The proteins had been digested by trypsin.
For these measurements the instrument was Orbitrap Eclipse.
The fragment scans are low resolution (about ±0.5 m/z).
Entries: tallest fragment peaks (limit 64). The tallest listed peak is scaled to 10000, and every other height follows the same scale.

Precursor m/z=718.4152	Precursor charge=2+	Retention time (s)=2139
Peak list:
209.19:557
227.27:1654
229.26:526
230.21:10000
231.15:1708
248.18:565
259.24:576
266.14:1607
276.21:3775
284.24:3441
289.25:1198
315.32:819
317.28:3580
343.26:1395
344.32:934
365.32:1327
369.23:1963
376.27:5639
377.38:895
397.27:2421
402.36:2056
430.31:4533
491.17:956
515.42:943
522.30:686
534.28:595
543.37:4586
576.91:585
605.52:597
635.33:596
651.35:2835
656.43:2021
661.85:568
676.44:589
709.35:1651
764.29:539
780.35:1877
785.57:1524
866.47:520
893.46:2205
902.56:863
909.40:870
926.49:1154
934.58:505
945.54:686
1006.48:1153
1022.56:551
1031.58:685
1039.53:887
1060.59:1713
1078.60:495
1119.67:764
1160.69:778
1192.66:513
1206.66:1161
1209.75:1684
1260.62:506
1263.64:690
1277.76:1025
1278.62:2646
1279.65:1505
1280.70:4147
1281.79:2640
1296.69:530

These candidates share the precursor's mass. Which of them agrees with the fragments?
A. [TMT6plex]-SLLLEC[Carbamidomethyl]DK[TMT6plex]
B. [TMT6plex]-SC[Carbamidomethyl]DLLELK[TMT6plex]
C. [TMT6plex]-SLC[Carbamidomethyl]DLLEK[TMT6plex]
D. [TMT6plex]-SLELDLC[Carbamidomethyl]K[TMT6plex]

It's A: [TMT6plex]-SLLLEC[Carbamidomethyl]DK[TMT6plex].

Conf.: 99%
Marked peaks: [(376.27, "y1"), (543.37, "b3"), (430.31, "b2"), (317.28, "b1"), (651.35, "y3"), (893.46, "y5"), (402.36, "a2"), (656.43, "b4"), (780.35, "y4"), (1060.59, "b7"), (709.35, "prec-H2O(2+)"), (785.57, "b5"), (289.25, "a1"), (1006.48, "y6"), (491.17, "y2"), (515.42, "a3"), (377.38, "y1 iso1"), (1119.67, "y7"), (945.54, "b6")]